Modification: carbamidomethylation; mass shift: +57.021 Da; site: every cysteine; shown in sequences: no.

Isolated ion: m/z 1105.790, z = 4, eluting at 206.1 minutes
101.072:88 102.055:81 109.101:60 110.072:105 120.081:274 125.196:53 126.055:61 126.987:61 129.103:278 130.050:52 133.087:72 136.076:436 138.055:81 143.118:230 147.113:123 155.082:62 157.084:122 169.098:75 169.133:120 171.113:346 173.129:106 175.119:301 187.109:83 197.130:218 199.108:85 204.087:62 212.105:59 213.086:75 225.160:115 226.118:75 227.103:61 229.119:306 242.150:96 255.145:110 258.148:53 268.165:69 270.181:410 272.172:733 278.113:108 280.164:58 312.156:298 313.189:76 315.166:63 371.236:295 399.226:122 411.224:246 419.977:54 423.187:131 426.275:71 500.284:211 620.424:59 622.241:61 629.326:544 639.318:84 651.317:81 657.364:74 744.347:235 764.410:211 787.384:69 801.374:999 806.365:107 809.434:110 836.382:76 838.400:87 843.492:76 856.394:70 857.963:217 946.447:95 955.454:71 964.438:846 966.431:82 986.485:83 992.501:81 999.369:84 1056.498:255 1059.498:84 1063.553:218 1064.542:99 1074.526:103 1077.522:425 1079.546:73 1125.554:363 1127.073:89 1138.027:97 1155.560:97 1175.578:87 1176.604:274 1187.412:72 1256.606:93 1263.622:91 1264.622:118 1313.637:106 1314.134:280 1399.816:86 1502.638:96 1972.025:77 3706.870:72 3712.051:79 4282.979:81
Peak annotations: 101.072 (imm(Q)), 102.055 (imm(E)), 136.076 (imm(Y)), 155.082 (internal GP), 169.098 (internal SV-H2O), 169.133 (internal PV-CO), 175.119 (y1+), 187.109 (internal SV), 197.130 (internal PV), 199.108 (internal EP-CO), 227.103 (internal EP), 229.119 (internal VE), 255.145 (y2-NH3+), 272.172 (y2+), 278.113 (internal NY), 312.156 (internal PVD), 315.166 (y5++), 371.236 (y3+), 411.224 (internal PVDV), 500.284 (y4+), 629.326 (y5+), 744.347 (y6+), 801.374 (y7+), 946.447 (y17-H2O++), 955.454 (y17++), 964.438 (y8+), 1059.498 (y9-H2O+), 1077.522 (y9+), 1125.554 (y20++), 1175.578 (b11-H2O+), 1176.604 (y10+), 1256.606 (y22++), 1263.622 (y11+), 1264.622 (y11+ M+1), 1313.637 (y23++), 1314.134 (y23++ M+1)
Ranking: {"(ac)-LVEPVDVVDNADGTQTVNYVPSREGPYSISVLYGDEEVPR": "90%"}
Chemical formula: C194H299N49O69 | Bonds covered: 15 of 39 | From protein: Filamin-A (FLNA, P21333) | Position in protein: 1493-1532 | Taxon: Homo sapiens | Precursor neutral mass: 4419.131 Da | Order not fixed by the main ion series: L1-V17, Y19-V20, P21-R23, E24-I29

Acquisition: Sample source (organism): Homo sapiens. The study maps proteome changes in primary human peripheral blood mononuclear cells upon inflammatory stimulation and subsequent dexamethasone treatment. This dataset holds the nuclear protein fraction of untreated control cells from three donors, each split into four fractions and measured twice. Sample details: material: peripheral blood mononuclear cells; treatment: untreated control; extract: nuclear proteins; method: Q Exactive LC-MS/MS. How were the ions fragmented? By HCD.